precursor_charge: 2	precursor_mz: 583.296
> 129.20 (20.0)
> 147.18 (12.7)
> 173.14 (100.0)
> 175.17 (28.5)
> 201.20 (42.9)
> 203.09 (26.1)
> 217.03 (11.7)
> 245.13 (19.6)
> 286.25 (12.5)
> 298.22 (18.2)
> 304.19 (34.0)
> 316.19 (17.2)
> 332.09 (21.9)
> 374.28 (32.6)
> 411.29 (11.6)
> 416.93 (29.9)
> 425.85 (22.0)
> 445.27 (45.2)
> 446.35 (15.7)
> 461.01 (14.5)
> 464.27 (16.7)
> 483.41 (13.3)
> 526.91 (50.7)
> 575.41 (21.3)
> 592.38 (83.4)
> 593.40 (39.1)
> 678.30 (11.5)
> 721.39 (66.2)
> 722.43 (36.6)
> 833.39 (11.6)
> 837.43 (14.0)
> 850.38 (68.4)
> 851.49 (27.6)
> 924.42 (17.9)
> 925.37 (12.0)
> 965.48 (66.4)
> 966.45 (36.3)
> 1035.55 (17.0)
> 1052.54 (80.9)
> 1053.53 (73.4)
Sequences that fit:
1. ISDEEFAARK 0.99
Modified residues: none
Molecular formula: C50H80N14O18
Theoretical neutral mass: 1164.5775 Da
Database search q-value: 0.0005
Observed mass: 1164.577 Da
Annotated peaks:
173.14 a2
592.38 y5
1052.54 y9
850.38 y7
965.48 y8
721.39 y6
526.91 y9++
445.27 y4
201.20 b2
593.40 y5 M+1
722.43 y6 M+1
966.45 y8 M+1
374.28 y3
416.93 y7-H2O++
851.49 y7 M+1
425.85 y7++
129.20 y1-H2O
298.22 b3-H2O
316.19 b3
1035.55 y9-NH3
446.35 y4 M+1
483.41 y8++
147.18 y1
286.25 y2-NH3
833.39 y7-NH3

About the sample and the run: Sample origin: Flavobacterium sp. 316. enzyme=trypsin. Measured on Orbitrap Fusion ETD. Low-resolution MS/MS; allow 0.5 m/z on fragment masses.